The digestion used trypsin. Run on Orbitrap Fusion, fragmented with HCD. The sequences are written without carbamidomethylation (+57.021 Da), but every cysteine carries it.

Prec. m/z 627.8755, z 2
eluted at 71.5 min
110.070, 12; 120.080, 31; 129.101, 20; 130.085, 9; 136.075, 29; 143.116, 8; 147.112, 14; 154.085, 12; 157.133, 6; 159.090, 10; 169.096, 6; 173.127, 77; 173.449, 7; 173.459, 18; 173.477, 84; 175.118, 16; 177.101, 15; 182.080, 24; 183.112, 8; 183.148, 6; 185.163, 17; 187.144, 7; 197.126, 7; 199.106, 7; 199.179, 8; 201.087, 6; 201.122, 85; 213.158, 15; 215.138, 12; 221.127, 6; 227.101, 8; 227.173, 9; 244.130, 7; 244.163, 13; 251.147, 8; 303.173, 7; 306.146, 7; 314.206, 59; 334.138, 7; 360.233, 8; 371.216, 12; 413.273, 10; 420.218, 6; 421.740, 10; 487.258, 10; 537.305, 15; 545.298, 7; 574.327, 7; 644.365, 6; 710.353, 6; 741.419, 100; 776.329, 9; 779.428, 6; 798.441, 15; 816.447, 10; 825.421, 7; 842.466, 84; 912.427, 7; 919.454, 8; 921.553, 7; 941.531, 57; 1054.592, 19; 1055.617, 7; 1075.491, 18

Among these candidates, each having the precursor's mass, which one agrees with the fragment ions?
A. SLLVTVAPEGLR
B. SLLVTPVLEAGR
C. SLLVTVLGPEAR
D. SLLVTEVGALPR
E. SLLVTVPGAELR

Chosen: B (SLLVTPVLEAGR). The counts of b and y ions that match are 9 for A, 12 for B, 9 for C, 9 for D and 10 for E.

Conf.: secure, 99%
Interpreted peaks: a2 at 173.127, y1 at 175.118, b2-H2O at 183.112, internal-LV-CO at 185.163, internal-PV at 197.126, internal-TP at 199.106, internal-LL-CO at 199.179, internal-EA at 201.087, b2 at 201.122, internal-LV at 213.158, internal-LL at 227.173, y3 at 303.173, b3 at 314.206, y7²⁺ at 371.216, b4 at 413.273, y8²⁺ at 421.740, y5 at 545.298, y6 at 644.365, y7 at 741.419, y8 at 842.466, y9 at 941.531